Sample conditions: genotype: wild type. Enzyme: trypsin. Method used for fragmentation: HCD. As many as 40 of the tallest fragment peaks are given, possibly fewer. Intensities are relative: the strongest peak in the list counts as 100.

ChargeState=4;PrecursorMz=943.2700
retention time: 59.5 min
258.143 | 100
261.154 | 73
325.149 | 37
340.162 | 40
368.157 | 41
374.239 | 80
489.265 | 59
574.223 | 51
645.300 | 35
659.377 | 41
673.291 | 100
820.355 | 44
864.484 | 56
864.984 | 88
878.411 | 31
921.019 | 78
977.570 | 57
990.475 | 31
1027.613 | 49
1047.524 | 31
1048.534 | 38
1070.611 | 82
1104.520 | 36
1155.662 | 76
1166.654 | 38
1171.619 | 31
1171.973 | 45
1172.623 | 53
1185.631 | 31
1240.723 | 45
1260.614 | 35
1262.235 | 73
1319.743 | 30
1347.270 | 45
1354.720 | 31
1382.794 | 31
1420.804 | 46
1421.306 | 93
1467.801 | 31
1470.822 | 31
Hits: unassigned